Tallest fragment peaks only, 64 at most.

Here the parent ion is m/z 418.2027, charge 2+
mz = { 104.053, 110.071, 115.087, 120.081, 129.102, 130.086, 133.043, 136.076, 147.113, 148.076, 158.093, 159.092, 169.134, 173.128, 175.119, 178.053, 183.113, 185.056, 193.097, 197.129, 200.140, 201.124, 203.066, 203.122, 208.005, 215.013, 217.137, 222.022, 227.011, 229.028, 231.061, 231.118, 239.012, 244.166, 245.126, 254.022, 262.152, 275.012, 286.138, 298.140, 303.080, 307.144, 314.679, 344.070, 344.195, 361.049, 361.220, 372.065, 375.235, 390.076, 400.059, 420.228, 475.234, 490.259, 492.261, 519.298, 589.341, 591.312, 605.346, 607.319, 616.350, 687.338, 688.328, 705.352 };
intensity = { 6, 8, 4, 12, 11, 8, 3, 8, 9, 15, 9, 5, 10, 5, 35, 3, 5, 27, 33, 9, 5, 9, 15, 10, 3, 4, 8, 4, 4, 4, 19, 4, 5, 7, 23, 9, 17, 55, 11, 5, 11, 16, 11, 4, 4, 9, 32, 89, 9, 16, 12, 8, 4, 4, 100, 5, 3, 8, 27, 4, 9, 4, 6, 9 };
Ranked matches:
#1 DDIMVSR | 0.99
Molecular formula: C33H58N10O13S
Bonds covered: 5 of 6
From protein: U3 small nucleolar RNA-associated protein 15 homolog (Utp15, Q8C7V3)
Residues: 349-355
Taxon: Mus musculus
Neutral mass: 834.391 Da
Order not fixed by the main ion series: none
Annotation: 104.053 imm(M) | 158.093 y1-NH3 | 175.119 y1 | 203.066 a2 | 231.061 b2 | 245.126 y2-NH3 | 262.152 y2 | 344.195 y3-NH3 | 361.220 y3 | 475.234 y4-NH3 | 492.261 y4 | 605.346 y5

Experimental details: Sample: Mus musculus. Conditions of this sample: strain: EGFP-SSC cell line; material: spermatogonial stem cell lysate; treatment: H3S10ph peptide bait; time: 48 h differentiation co-culture; extract: biotin-streptavidin peptide pull-down, on-bead digest. Proteins were cut into peptides with trypsin. MS instrument: Orbitrap Fusion Lumos. The software merged each recognised isotope cluster into one peak at charge 1.